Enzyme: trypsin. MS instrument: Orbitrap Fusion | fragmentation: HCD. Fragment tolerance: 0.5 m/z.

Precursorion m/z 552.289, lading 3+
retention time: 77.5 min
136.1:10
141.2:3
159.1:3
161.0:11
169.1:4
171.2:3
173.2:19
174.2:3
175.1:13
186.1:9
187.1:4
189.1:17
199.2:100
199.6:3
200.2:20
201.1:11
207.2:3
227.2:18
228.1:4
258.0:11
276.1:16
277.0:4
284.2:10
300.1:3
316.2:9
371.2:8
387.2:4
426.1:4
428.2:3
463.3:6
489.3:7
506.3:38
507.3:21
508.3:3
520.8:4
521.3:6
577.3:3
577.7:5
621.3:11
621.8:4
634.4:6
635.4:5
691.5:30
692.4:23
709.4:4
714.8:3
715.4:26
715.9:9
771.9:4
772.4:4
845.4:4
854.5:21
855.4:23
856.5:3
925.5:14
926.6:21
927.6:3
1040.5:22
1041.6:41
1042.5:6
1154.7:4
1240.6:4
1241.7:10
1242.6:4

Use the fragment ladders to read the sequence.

At charge 3+, a precursor m/z of 552.289 gives a neutral mass of 1653.845 Da.

y ions, from the C-terminus, starting at water plus a proton (19.018):
y1 175.1: +156.1 = R
y? 506.3: +331.2 = residues left unassigned
y? 634.4: +128.1 = K/Q
y? 691.5: +57.1 = G
y? 854.5: +163.0 = Y
y? 925.5: +71.0 = A
y? 1040.5: +115.0 = D
y? 1240.6: +200.1 = a gap that could be A + E, or L/I + S, or T + V
From the final y ion to the full peptide (MH+): 414.3 = residues left unassigned

b series, reading in from the N-terminus, initial value a proton (1.007):
b2 227.2: +226.2 = a gap that could be E + P, or L/I + L/I
b3 284.2: +57.0 = G

Across the two ladders, b 284.2 to the complement of y 1240.6: 131.1 = M

Together the steps give [gap 226.2]GM[gap 200.1]DAYG(K/Q)[gap 331.2]R, with each open stretch written as its mass.

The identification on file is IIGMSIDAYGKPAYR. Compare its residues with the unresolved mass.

II accounts for the 226.2 gap (calc. 226.168).
SI accounts for the 200.1 gap (calc. 200.116).
PAY accounts for the 331.2 gap (calc. 331.153).
Whole peptide: calculated 1653.855 Da, measured 1653.845.

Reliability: 99%
Interpreted peaks:
ion	m/z
y(1)	175.1
y(4)	506.3
y(5)	634.4
y(6)	691.5
y(7)	854.5
y(8)	925.5
y(8)++	463.3
y(9)	1040.5
y(9)++	520.8
y(10)++	577.3
y(11)	1240.6
y(11)++	621.3
y(13)++	714.8
b(2)	227.2
b(3)	284.2
y(4)-NH3	489.3
a(2)	199.2
imm(Y)	136.1